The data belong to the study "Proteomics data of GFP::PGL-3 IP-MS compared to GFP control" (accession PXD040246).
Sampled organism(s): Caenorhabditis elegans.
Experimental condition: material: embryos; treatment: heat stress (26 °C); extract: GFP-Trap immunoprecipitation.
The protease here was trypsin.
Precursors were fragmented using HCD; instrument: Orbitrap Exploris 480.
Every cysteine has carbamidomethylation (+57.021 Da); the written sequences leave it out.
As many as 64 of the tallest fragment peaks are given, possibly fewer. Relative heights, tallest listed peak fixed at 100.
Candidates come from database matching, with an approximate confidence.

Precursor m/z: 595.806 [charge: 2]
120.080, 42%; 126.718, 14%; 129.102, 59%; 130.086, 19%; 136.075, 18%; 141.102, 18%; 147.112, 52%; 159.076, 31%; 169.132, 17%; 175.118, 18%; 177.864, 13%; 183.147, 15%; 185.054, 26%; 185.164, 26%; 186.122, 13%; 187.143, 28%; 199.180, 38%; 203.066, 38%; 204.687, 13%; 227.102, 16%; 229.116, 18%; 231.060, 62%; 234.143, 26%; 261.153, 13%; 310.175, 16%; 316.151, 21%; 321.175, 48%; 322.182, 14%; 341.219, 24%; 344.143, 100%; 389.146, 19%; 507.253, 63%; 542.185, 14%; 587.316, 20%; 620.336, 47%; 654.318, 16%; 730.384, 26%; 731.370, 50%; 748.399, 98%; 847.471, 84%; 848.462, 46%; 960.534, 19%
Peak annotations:
y1 +K	147.11
y2 +S	234.14
y3 +S	321.18
y4 +W	507.25
y5 +L	620.34
y6 +Q	748.40
b2 +DD	231.06
b3 +L	344.14
y1-H2O	129.10
y1-NH3	130.09
y6-H2O	730.38
y6-NH3	731.37
a2	203.07
a3	316.15
int DL	229.12
int LVQ	341.22
Hits:
1) DDLVQLWSSK (99%)
Formula: C53H83N13O18; Bond coverage: 8 of 9; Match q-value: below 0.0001; Taxon: Caenorhabditis elegans; Order not fixed by the main ion series: none